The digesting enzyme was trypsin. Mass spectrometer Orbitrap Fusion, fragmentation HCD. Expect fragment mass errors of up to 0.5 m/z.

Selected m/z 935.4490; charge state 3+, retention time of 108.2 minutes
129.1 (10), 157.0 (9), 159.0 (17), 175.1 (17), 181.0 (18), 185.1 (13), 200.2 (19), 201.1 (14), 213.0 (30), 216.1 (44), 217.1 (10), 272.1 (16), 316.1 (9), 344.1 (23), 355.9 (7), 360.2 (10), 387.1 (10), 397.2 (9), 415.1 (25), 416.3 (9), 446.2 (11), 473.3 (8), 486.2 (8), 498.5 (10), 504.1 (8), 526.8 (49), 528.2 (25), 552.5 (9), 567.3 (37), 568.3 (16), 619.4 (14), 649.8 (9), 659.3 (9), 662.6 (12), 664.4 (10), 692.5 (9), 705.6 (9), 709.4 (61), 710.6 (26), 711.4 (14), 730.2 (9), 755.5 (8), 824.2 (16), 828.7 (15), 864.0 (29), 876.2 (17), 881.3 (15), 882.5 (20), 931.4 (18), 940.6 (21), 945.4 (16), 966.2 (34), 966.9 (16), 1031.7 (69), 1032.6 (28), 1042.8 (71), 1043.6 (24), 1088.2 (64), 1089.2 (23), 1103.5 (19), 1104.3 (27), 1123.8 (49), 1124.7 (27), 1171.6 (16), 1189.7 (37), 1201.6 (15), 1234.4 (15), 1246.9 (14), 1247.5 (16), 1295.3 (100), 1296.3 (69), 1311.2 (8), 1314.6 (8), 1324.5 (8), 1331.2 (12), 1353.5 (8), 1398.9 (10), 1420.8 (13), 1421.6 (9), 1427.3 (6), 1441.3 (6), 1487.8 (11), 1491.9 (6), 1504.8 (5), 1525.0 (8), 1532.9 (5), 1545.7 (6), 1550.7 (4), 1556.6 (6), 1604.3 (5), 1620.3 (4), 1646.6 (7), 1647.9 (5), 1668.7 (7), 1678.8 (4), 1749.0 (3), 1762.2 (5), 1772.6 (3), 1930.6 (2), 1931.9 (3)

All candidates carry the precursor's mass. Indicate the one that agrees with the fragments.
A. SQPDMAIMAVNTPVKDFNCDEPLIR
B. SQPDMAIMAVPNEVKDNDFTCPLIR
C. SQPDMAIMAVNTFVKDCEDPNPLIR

C, namely SQPDMAIMAVNTFVKDCEDPNPLIR.

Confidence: very strong
Identified fragments: 1295.3 y23++, 1031.7 y18++, 1088.2 y19++, 709.4 y6, 1123.8 y20++, 216.1 b2, 966.2 y17++, 864.0 y23+++, 175.1 y1, 945.4 b9, 1171.6 y10, 824.2 y14++, 881.3 y15++, 1246.9 y22++, 1398.9 y12, 498.5 y4, 473.3 b9++, 1646.6 y14, 1545.7 y13, 1749.0 b16